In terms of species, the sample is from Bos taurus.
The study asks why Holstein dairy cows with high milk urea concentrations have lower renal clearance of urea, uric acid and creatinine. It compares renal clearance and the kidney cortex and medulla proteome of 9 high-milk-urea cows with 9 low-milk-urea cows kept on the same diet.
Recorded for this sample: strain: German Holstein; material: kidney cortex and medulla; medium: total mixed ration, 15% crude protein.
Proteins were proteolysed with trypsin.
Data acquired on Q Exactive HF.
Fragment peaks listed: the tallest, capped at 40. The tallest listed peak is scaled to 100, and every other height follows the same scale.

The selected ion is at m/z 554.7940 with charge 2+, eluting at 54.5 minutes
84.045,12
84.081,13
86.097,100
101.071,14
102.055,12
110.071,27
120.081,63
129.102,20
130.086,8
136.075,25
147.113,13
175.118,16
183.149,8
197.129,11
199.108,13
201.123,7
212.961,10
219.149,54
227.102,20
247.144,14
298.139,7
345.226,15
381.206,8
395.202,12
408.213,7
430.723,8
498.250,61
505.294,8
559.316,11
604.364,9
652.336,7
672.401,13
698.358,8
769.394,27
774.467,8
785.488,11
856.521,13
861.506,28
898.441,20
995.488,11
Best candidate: IPEAQTFFR
Certainty: confident
Lower-ranked matches: none found
Mods: none; Elemental formula: C52H77N13O14; Bond coverage: 5 of 8; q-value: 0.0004; Protein's organism: Bos taurus; Precursor neutral mass: 1107.573 Da; Residues whose order the peaks leave open: Q5-F8
Fragment matches:
  84.045 imm. E-H2O
  86.097 imm. L/I
  101.071 imm. Q
  102.055 imm. E
  120.081 imm. F
  175.118 y1
  183.149 a2
  199.108 int(PE-CO)
  227.102 int(PE)
  298.139 int(PEA)
  498.250 y8(2+)
  698.358 y5
  769.394 y6
  898.441 y7
  995.488 y8